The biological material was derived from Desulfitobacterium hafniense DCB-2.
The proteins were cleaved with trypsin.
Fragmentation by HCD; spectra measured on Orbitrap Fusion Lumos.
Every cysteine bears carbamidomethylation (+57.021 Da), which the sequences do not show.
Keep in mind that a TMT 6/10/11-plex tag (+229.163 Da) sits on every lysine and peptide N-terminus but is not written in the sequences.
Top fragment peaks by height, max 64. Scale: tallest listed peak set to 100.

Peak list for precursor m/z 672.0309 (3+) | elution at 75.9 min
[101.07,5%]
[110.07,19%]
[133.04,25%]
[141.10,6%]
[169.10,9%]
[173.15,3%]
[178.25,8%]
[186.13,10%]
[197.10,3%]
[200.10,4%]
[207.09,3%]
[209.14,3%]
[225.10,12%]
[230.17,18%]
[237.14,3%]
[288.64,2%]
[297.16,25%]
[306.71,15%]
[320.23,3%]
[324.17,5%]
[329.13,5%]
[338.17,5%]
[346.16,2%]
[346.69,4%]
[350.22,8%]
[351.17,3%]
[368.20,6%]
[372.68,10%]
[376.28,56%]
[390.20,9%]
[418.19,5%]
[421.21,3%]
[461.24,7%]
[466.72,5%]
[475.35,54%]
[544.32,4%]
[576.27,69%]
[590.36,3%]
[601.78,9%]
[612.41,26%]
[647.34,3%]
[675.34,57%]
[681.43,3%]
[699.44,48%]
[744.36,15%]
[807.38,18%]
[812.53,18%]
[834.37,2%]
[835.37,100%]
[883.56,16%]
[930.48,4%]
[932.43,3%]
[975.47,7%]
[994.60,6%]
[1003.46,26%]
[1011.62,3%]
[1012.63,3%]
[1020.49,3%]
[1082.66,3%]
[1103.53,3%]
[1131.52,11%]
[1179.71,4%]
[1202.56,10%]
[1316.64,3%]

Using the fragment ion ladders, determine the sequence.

Precursor: m/z 672.0309; charge: 3+; neutral mass: 2013.071 Da.

y series, C-terminal end first, starting from the mass of water plus a proton (19.018):
y1 376.28: +357.26 = K(+229.16)
y2 475.35: +99.07 = V
y3 612.41: +137.06 = H
y4 699.44: +87.03 = S
y5 812.53: +113.09 = L/I
y6 883.56: +71.03 = A
y7 1011.62: +128.06 = Q
y8 1082.66: +71.04 = A
y9 1179.71: +97.05 = P
Final y -> MH+: 834.37 = an unassigned stretch

b series, N-terminal residue first, counted from a proton (1.007):
b1 390.20: +389.19 = C(+57.02) with the terminal +229.16
b2 461.24: +71.04 = A
b3 576.27: +115.03 = D
b4 675.34: +99.07 = V
b5 835.37: +160.03 = C(+57.02)
b6 932.43: +97.06 = P
b7 1003.46: +71.03 = A
b8 1131.52: +128.06 = Q
b9 1202.56: +71.04 = A

The matched peptide is CADVCPAQAISHVK, calculated mass 2013.054 Da. The steps do not tell L from I, so the letters chosen there are not shown by the ladders.

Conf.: 0.99
What each peak is:
835.37 b5
576.27 b3
675.34 b4
376.28 y1
475.35 y2
699.44 y4
612.41 y3
1003.46 b7
297.16 int PAQ
133.04 imm. C(cam)
110.07 imm. H
812.53 y5
230.17 whole tag
807.38 a5
883.56 y6
306.71 y3++
225.10 int SH
1131.52 b8
1202.56 b9
169.10 int PA
390.20 b1
350.22 y4++
461.24 b2
975.47 a7
368.20 int PAQA
141.10 int PA-CO
994.60 y7-NH3
101.07 imm. Q
324.17 int SHV
329.13 int CPA
200.10 int AQ
1179.71 y9
1012.63 y7 isotope
197.10 int SH-CO
647.34 a4
1011.62 y7
681.43 y4-H2O
590.36 y9++
237.14 int HV
209.14 int HV-CO
207.09 int SH-H2O
932.43 b6
1082.66 y8
1103.53 a8